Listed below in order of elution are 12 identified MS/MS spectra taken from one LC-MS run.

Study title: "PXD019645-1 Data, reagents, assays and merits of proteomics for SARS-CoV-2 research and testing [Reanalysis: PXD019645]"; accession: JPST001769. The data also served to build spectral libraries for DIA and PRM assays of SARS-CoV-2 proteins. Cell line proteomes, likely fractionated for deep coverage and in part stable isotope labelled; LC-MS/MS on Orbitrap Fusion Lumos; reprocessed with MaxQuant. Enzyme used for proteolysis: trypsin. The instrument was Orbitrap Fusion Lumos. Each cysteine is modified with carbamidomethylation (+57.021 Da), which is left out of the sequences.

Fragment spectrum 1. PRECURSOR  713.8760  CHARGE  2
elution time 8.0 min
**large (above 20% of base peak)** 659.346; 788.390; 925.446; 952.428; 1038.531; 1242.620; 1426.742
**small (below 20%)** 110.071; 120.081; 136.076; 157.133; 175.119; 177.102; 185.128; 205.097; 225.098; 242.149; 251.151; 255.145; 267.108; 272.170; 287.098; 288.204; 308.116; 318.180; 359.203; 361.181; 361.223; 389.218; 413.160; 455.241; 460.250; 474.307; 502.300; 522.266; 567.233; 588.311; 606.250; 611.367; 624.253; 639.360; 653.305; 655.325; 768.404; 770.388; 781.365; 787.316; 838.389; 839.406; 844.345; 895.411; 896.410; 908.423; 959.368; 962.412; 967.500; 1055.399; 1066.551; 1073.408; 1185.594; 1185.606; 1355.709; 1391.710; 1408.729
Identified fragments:
y8 925.446
y7 788.390
p 1426.742
y11 1242.620
y9 1038.531
y6 659.346
a4 361.223
b3 242.149
imm(H) 110.071
b4 389.218
a2 157.133
y1 175.119
b2 185.128
y12 1355.709
imm(F) 120.081
y5 588.311
internal-LGF 318.180
b6 639.360
y3 361.181
internal-HE 267.108
y10 1185.606
internal-GF-CO 177.102
y4 460.250
a6 611.367
b7 768.404
a5 474.307
internal-IH 251.151
b9 967.500
b5 502.300
internal-GF 205.097
y8-NH3 908.423
internal-GFIH 455.241
Suggested sequence: ALGFIHEAQVGER (confident, 99%)
Probably mixed in: HSMGPGGYGDNLGGGQMYSPR (3+), giving b2 225.098, y2 272.170, y3 359.203, b4 413.160, y4 522.266, b6 567.233, b7 624.253, y5 653.305, y6 781.365, b8 787.316, y7 838.389, b9 844.345, y8 895.411, y9 952.428, b10 959.368, b11 1073.408

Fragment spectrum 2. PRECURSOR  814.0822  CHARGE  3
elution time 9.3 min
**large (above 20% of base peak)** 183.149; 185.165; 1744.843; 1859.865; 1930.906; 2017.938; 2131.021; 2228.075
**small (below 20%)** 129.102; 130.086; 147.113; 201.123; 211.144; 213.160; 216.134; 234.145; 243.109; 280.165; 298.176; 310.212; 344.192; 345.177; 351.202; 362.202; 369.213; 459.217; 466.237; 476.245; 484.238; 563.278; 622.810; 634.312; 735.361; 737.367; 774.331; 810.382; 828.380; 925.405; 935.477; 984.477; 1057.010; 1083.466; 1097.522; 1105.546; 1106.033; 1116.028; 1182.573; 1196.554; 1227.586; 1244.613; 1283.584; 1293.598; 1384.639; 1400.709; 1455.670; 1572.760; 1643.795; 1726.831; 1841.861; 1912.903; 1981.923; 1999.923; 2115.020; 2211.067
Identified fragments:
y20 2017.938
y22 2228.075
internal-LP-CO 183.149
y17 1744.843
y21 2131.021
y19 1930.906
y18 1859.865
a2 185.165
internal-LP 211.144
y15 1572.760
y20-H2O 1999.923
y13 1400.709
y16 1643.795
y9 935.477
internal-PLS 298.176
y12 1244.613
y2 234.145
b2 213.160
internal-PLSAD 484.238
y5 563.278
y7 735.361
y18-H2O 1841.861
y22-NH3 2211.067
y6 634.312
y17-H2O 1726.831
y3-NH3 345.177
y3 362.202
y4 476.245
internal-PLS-H2O 280.165
y22-H2O^2 1105.546
y22-NH3^2 1106.033
y19-H2O 1912.903
y1 147.113
y1-H2O 129.102
y3-H2O 344.192
b3 310.212
internal-PLSA 369.213
y4-NH3 459.217
internal-DRPP 466.237
y12-NH3 1227.586
internal-LS 201.123
y21-H2O^2 1057.010
y2-H2O 216.134
internal-NQ 243.109
y12^2 622.810
y1-NH3 130.086
Suggested sequence: VLPLSADTAGDRPPDSLTASNQSK (confident, 99%)

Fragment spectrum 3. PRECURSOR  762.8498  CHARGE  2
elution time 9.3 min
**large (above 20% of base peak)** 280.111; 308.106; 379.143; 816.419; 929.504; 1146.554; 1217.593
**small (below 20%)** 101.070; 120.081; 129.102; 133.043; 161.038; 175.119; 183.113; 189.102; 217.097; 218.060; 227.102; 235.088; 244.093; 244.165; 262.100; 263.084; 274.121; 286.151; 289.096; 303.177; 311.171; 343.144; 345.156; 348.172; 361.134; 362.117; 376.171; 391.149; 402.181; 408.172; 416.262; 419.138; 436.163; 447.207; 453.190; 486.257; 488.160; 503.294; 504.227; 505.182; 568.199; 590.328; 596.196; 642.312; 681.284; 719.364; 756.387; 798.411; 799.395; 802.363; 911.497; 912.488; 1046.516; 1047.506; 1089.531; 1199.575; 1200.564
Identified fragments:
y7 816.419
a2 280.111
y11 1217.593
y10 1146.554
y8 929.504
b3 379.143
b2 308.106
y9 1089.531
y5 590.328
a1 133.043
y1 175.119
internal-AGC 289.096
b4 436.163
y7-NH3 799.395
y6 719.364
y4 503.294
imm(F) 120.081
y7-H2O 798.411
internal-GC 218.060
y2 303.177
y2-NH3 286.151
b5 596.196
internal-CL 274.121
y3 416.262
a5 568.199
internal-PE 227.102
internal-AGCL 402.181
a4 408.172
internal-PESSLQ 642.312
b3-H2O 361.134
imm(Q) 101.070
y8-H2O 911.497
y11-NH3 1200.564
y11-H2O 1199.575
Suggested sequence: CFAGCLPESSLQR (confident, 99%)

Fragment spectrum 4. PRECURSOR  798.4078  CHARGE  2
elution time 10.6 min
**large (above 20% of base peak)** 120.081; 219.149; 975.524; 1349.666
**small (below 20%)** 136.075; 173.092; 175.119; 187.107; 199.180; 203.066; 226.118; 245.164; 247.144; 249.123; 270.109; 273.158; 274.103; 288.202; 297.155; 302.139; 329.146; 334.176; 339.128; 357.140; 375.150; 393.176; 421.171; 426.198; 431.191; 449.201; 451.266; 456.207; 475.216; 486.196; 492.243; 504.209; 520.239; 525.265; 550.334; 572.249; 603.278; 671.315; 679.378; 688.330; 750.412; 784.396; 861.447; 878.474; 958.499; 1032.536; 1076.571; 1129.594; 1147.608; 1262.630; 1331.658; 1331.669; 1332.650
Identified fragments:
y8 975.524
y12 1349.666
a2 219.149
imm(F) 120.081
y9 1076.571
y10 1147.608
b2 247.144
y6 750.412
y11 1262.630
internal-SDA 274.103
y4 550.334
y1 175.119
y7 878.474
y8-NH3 958.499
internal-PQAE 426.198
y3 451.266
internal-SDAT 375.150
internal-SD 203.066
internal-PQ 226.118
y5 679.378
internal-PQAEV 525.265
b3 334.176
b4 449.201
y12-NH3 1332.650
internal-PQA 297.155
b6-H2O 603.278
y2 288.202
internal-PQAEVY 688.330
b4-H2O 431.191
y7-NH3 861.447
internal-AT 173.092
internal-VS 187.107
internal-QAE 329.146
y10-H2O 1129.594
a5 492.243
b5 520.239
y12-H2O 1331.658
imm(Y) 136.075
Suggested sequence: FVSDATPQAEVYLR (confident, 99%)

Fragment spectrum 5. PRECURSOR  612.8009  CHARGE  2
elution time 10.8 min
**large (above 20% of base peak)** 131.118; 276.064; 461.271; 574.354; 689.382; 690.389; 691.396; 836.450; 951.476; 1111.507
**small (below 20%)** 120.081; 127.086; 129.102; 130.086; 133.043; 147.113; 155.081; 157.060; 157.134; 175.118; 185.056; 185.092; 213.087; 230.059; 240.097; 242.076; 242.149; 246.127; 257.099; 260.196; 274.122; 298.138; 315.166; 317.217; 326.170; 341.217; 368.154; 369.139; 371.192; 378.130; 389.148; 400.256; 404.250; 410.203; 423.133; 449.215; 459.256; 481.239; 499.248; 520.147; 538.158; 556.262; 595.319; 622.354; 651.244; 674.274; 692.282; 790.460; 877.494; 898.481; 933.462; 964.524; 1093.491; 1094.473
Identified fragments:
y9 951.476
y10 1111.507
y8 836.450
y6 574.354
y5 461.271
y7 689.382
internal-CD 276.064
b2 274.122
y1 147.113
y10-H2O 1093.491
a2 246.127
y4 404.250
b3 389.148
y3 317.217
imm(C(cam)) 133.043
y10-NH3 1094.473
internal-DFD 378.130
internal-CDFD 538.158
y1-H2O 129.102
internal-CDF 423.133
y9-H2O 933.462
imm(F) 120.081
y10^2 556.262
internal-LGSG 315.166
b5 651.244
y1-NH3 130.086
y2 260.196
Suggested sequence: ICDFDLGSGIK (confident, 99%)

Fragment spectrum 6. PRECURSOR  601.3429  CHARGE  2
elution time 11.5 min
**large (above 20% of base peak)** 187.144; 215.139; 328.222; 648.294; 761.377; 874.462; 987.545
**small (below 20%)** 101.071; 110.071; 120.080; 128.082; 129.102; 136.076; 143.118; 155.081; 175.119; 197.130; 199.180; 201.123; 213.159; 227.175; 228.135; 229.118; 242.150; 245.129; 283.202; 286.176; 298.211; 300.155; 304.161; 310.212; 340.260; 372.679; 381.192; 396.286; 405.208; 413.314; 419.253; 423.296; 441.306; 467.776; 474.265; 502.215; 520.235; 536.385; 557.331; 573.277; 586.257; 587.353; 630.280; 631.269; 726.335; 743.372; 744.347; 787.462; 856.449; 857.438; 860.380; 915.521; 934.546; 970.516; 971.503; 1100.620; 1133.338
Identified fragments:
y6 761.377
y8 987.545
y7 874.462
a2 187.144
b2 215.139
y5 648.294
b3 328.222
y3 405.208
internal-LL-CO 199.180
y4 520.235
internal-LL 227.175
y1 175.119
y5-NH3 631.269
b3-H2O 310.212
b4 441.306
y5-H2O 630.280
imm(Q) 101.071
y6-NH3 744.347
b4-H2O 423.296
y7-NH3 857.438
y2 304.161
internal-LLL 340.260
internal-LQ 242.150
y6^2 381.192
y8-NH3 970.516
a4 413.314
y7-H2O 856.449
y6-H2O 743.372
y6-NH3^2 372.679
b2-H2O 197.130
y9 1100.620
b5-H2O 536.385
Suggested sequence: TLLLLQDTER (confident, 99%)

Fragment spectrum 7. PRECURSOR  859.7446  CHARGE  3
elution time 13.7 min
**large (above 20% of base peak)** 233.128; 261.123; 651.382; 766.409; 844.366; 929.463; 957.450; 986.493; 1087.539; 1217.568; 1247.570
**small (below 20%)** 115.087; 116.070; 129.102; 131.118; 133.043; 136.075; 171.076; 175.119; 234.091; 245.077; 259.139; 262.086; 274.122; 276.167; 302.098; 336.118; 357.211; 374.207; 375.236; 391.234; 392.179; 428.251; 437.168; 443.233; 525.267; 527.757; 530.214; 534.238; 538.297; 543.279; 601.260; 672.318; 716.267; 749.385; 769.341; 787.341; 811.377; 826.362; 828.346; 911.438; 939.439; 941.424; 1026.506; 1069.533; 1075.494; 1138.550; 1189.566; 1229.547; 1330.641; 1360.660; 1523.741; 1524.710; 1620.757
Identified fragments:
b9 957.450
y8 986.493
y10 1247.570
y9 1087.539
y5 651.382
y7 929.463
internal-PY 261.123
y6 766.409
b11 1217.568
internal-PY-CO 233.128
b8 844.366
y4 538.297
b9-H2O 939.439
y11 1360.660
imm(Y) 136.075
y3 375.236
y2 276.167
y1 175.119
internal-LPY 374.207
y10-H2O 1229.547
b12 1330.641
a11 1189.566
imm(C(cam)) 133.043
b7 787.341
b8-H2O 826.362
b6 672.318
b5 543.279
b10^2 527.757
b3 357.211
y2-NH3 259.139
b7-H2O 769.341
y13 1620.757
internal-LC 274.122
internal-YDL 392.179
y9-H2O 1069.533
internal-GYD 336.118
y18^2 1075.494
internal-CT-CO 234.091
internal-CT 262.086
internal-DAD 302.098
internal-PYLC 534.238
b5-H2O 525.267
internal-DE 245.077
b4 428.251
internal-TGYD 437.168
y6-NH3 749.385
Suggested sequence: KLDADEDGLPYLCTGYDLYVTR (confident, 99%)

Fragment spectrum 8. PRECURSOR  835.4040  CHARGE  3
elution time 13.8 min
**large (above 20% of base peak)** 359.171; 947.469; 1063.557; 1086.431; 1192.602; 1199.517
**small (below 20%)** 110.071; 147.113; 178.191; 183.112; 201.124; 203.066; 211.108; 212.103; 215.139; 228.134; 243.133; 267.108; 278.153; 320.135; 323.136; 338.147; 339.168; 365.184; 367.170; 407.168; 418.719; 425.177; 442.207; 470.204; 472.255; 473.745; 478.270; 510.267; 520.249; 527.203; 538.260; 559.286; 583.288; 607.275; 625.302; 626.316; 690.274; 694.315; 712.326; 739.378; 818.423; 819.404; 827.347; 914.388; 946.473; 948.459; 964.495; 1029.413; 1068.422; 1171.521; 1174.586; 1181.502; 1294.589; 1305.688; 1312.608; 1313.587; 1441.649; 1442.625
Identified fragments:
b11 1086.431
b12 1199.517
y10 1192.602
y9 1063.557
y8-NH3 947.469
internal-PNF 359.171
y3 365.184
b11-H2O 1068.422
internal-LE 243.133
b8 827.347
b5 538.260
a12 1171.521
y8 964.495
y11 1305.688
b6 625.302
b5-H2O 520.249
b10 1029.413
y4 478.270
internal-PN 212.103
y6 739.378
b6-H2O 607.275
b12-H2O 1181.502
b2 267.108
b4 425.177
y8-H2O 946.473
b13 1312.608
imm(H) 110.071
internal-VQ 228.134
y1 147.113
b7 712.326
b14 1441.649
y7-NH3 819.404
b9 914.388
b13-H2O 1294.589
internal-SL 201.124
y10-H2O 1174.586
y7-H2O 818.423
internal-SL-H2O 183.112
y7^2 418.719
internal-PNFLS 559.286
a5 510.267
b3-H2O 320.135
y2 278.153
internal-PNFL 472.255
b3 338.147
b4-H2O 407.168
internal-LE-CO 215.139
y8-H2O^2 473.745
b7-H2O 694.315
internal-SD 203.066
Suggested sequence: HEASLSSDSDGLLEVQPNFLSMK (confident, 99%)

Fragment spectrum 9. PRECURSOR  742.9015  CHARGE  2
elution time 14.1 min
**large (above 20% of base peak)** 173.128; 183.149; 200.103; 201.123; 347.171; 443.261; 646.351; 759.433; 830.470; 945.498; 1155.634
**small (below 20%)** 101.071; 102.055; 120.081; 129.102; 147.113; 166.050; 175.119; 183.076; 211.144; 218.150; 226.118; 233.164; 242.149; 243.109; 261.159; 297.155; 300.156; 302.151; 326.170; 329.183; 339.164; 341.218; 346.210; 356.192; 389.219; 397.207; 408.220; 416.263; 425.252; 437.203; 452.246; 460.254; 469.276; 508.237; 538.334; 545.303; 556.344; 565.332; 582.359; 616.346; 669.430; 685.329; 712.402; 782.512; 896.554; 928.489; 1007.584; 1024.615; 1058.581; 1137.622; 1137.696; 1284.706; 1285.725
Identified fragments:
y10 1155.634
y8 945.498
a2 173.128
y7 830.470
y5 646.351
internal-PI-CO 183.149
b2 201.123
y6 759.433
y9 1058.581
internal-PID 326.170
internal-PIDA 397.207
internal-PI 211.144
y4 545.303
y1 175.119
y3 416.263
imm(Q) 101.071
internal-QL 242.149
y10-H2O 1137.622
imm(E) 102.055
internal-IDA 300.156
Suggested sequence: SLEPIDALTEQLR (confident, 99%)
Probably mixed in: AQFLQNLLLPQAK (2+), giving y1 147.113, b2 200.103, y2 218.150, y3 346.210, b3 347.171, y4 443.261, b4 460.254, y5 556.344, y6 669.430, y7 782.512, y8 896.554, y9 1024.615, y10 1137.696

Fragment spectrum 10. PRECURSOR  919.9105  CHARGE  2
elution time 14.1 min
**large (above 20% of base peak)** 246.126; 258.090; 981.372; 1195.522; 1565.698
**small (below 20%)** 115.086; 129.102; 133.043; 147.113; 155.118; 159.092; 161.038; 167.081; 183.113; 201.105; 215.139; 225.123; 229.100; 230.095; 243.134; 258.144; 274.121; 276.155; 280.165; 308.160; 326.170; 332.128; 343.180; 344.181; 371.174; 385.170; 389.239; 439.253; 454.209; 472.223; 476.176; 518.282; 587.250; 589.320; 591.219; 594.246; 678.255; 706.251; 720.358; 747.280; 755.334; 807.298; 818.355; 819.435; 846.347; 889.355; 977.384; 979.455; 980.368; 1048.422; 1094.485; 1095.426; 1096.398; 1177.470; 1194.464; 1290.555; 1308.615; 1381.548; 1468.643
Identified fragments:
a2 246.126
internal-PC 258.090
y13 1565.698
y10 1195.522
b3 371.174
y11 1308.615
internal-PC-CO 230.095
y6 720.358
b2 274.121
internal-PCITD 587.250
y8 979.455
y5 589.320
y9 1094.485
a1 133.043
y2 276.155
y4 518.282
y3 389.239
y12 1468.643
internal-PCIT 472.223
y1 147.113
internal-IT 215.139
y2-H2O 258.144
internal-PCITDC 747.280
internal-EI 243.134
a3 343.180
y1-H2O 129.102
internal-MAE 332.128
internal-EI-H2O 225.123
Suggested sequence: CIPCITDCVMAEIEK (confident, 99%)

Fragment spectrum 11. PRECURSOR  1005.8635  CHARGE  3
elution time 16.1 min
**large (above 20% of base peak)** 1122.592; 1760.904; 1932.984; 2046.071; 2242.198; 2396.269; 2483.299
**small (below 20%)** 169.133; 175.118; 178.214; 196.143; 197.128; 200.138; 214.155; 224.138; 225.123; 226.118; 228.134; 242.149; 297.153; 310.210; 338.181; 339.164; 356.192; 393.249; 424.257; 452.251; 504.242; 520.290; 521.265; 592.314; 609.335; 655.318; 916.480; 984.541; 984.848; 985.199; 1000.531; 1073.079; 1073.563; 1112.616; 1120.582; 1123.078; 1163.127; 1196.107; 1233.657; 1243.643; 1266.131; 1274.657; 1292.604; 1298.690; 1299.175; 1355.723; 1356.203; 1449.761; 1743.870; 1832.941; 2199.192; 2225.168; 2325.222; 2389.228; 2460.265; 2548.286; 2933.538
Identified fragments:
y19 2242.198
y22-CH4SO 2483.299
y21-CH4SO 2396.269
y17 2046.071
y14 1760.904
y16 1932.984
y20-CH4SO 2325.222
b3-NH3 339.164
b3 356.192
internal-PV 197.128
y21 2460.265
y20 2389.228
a2 214.155
b2 242.149
y15^2 916.480
y10-NH3 1292.604
y19-NH3 2225.168
b2-H2O 224.138
y1 175.118
b4-NH3 452.251
internal-PV-CO 169.133
internal-LN 228.134
b3-H2O 338.181
internal-PQ 226.118
b2-NH3 225.123
internal-PVL 310.210
y14-NH3 1743.870
y10^2 655.318
b6-H2O 609.335
internal-LN-CO 200.138
internal-APQ 297.153
y18^2 1073.079
Suggested sequence: QLNLSAM(+15.99)PVLTAPQLIGLYICEENRR (probable, 90%)

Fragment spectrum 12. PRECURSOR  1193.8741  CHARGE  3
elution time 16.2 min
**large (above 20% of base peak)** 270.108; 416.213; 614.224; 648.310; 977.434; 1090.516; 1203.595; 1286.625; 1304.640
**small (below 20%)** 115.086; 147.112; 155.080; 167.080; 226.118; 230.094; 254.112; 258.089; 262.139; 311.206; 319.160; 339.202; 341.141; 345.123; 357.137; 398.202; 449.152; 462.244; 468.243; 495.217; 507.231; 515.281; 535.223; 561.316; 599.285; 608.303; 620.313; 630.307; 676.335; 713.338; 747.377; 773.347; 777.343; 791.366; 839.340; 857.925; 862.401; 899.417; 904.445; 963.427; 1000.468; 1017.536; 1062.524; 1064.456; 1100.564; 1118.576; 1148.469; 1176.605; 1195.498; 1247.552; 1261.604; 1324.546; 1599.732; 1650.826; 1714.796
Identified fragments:
y4 416.213
internal-PCSPGD 614.224
b10 1090.516
b9 977.434
b12-H2O 1286.625
b11 1203.595
b12 1304.640
internal-PGD 270.108
b6 648.310
internal-PC 258.089
internal-PCS 345.123
b7 747.377
y8 963.427
internal-PGA 226.118
internal-SPGD 357.137
y5 515.281
y11 1324.546
b5 535.223
b8 862.401
a6 620.313
internal-PC-CO 230.094
internal-PNHL 462.244
y3 319.160
a5 507.231
y6 630.307
internal-PGDPGA 495.217
a10 1062.524
y7 777.343
internal-PGAIE 468.243
y4-H2O 398.202
internal-PGAI 339.202
y9 1064.456
y2 262.139
y10 1195.498
internal-PNHLVD 676.335
y1 147.112
internal-PNHLV 561.316
y8-CH4SO 899.417
internal-PG 155.080
internal-PGAIEM 599.285
y9-CH4SO 1000.468
Suggested sequence: ADPNHLVDDLLTPCSPGDPGAIEMTWM(+15.99)DVPGDK (confident, 99%)